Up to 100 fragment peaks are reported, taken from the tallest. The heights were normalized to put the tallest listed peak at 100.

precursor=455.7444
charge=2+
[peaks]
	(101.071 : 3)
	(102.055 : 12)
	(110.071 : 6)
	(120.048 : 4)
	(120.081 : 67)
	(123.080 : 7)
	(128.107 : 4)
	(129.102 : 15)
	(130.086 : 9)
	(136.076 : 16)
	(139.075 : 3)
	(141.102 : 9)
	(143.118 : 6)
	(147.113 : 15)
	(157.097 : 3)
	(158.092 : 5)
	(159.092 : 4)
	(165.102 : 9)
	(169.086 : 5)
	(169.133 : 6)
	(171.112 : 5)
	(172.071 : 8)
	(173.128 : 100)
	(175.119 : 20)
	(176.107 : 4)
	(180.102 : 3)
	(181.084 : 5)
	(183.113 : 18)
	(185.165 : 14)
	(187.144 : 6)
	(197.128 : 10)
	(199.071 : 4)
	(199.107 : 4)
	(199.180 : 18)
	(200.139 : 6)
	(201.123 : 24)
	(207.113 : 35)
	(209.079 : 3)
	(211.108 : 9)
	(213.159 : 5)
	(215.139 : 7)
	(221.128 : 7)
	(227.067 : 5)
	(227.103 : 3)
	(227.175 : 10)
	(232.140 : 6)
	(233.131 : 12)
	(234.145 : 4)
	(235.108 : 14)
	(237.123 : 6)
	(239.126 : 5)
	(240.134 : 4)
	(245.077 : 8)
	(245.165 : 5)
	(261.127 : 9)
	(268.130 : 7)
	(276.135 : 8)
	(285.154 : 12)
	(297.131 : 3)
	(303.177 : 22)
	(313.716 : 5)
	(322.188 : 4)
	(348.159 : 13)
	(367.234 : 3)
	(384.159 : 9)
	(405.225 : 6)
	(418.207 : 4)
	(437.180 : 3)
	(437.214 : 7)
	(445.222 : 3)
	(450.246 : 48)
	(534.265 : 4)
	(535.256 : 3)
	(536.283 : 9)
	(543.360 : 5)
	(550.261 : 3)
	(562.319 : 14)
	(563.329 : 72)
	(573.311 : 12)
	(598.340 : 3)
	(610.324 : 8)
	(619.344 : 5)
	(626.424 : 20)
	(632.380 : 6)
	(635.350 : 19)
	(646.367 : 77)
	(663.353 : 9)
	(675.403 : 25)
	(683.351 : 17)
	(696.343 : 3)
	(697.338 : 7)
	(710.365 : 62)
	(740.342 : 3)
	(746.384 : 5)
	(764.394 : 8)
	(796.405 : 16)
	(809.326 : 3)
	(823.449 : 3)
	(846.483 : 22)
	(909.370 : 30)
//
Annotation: Imm-F at 120.081; y1-NH3 at 158.092; a2 at 173.128; y1 at 175.119; b2-H2O at 183.113; b2 at 201.123; y2 at 232.140; int(FAG) at 276.135; y3 at 303.177; b3 at 348.159; y4 at 450.246; y5 at 563.329; y6-CH4SO at 646.367; y6 at 710.365; y7 at 823.449
Proposed sequence: SLM[Oxidation]LFAGR
Confidence in the match: 0.99
Molecular formula: C40H67N11O11S; Calculated mass: 909.4742 Da; Explained intensity: 44%; Cleavages seen: 7 of 7; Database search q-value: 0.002; Peptide ends: one end was not made by the enzyme

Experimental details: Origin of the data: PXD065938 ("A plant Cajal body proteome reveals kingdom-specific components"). Sample origin: Nicotiana benthamiana. The sample: material: leaf nuclear fractions and isolated Cajal bodies; extract: fluorescence-activated sorted nuclei and particles, crosslink reversed; method: label-free, Orbitrap Exploris 480, top20 HCD; pooled peak list. Digest: trypsin. Charge deconvolution was applied to those fragments whose charge was readable.